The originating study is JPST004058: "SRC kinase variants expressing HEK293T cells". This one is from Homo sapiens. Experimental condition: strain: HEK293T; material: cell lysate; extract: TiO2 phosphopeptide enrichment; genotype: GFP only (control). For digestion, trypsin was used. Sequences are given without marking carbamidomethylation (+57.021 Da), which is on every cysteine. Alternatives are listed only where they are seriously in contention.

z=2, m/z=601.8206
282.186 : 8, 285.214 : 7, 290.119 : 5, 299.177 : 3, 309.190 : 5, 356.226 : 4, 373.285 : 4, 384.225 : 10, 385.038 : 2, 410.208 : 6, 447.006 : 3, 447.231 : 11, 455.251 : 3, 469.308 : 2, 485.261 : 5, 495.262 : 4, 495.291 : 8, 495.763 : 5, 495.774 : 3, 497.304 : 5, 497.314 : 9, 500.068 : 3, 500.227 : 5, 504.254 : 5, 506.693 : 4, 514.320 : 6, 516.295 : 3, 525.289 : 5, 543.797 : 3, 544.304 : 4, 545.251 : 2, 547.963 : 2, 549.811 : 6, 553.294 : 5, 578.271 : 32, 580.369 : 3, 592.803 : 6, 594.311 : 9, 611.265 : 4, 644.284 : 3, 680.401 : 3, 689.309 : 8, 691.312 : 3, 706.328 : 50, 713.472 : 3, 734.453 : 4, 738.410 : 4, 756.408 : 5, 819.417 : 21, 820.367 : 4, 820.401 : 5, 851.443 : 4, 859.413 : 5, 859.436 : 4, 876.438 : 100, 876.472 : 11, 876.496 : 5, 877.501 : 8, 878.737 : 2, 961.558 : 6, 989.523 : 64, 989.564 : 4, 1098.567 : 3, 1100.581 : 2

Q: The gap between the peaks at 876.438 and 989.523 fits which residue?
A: Gap: 113.085 | Match: leucine or isoleucine (L/I) | Residue mass: 113.084

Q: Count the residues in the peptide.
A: 11 residues.

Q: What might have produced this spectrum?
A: NVIGLQMGTNR
P(correct): 99%

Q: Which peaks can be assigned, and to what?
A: 290.119 is internal-MGT, 309.190 is b3-18, 356.226 is a4, 384.225 is b4, 410.208 is y7^2, 447.231 is y4, 495.262 is y9^2, 497.304 is b5, 578.271 is y5, 592.803 is prec-18^2, 689.309 is y6-17, 706.328 is y6, 738.410 is b7-18, 756.408 is b7, 819.417 is y7, 859.413 is y8-17, 876.438 is y8, 989.523 is y9

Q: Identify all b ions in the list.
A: b4, b5 and b7.

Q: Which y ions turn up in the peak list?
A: y4, y5, y6, y7, y8 and y9.